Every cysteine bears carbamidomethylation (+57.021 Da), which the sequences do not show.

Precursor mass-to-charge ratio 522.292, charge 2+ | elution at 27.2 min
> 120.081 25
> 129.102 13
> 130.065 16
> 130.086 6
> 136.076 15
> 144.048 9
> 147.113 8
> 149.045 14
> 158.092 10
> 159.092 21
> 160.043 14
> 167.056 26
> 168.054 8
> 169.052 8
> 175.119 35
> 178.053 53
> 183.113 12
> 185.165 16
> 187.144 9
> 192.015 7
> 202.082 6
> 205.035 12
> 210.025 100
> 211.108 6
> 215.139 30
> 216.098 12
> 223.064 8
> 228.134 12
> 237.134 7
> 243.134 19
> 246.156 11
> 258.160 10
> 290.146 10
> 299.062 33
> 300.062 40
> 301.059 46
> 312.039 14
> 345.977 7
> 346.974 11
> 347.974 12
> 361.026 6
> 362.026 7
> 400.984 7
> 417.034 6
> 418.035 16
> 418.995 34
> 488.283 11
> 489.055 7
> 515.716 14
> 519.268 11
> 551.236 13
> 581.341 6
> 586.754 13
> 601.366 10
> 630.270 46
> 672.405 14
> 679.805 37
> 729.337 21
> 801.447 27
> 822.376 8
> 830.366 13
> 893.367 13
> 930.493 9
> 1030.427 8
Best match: LEEALLEAR (firm, 99%)
Theoretical neutral mass: 1042.5659 Da; Bonds covered: 7 of 8; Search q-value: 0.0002; Source protein: Probable inactive 1-aminocyclopropane-1-carboxylate synthase-like protein 2 (ACCSL, Q4AC99); Position in protein: 306-314; Order not fixed by the main ion series: L6-E7
Fragment matches: 158.092 y1-NH3, 175.119 y1, 215.139 a2, 243.134 b2, 246.156 y2, 488.283 y4, 601.366 y5, 672.405 y6, 801.447 y7, 930.493 y8

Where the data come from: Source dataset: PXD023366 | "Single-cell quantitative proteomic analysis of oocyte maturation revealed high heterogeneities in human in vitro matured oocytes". Derived from Homo sapiens. The sample: material: oocyte (single cell); time: metaphase II; treatment: in vitro maturation. Digested with trypsin. The mass spectrometer used was Q Exactive HF, with HCD as the fragmentation method.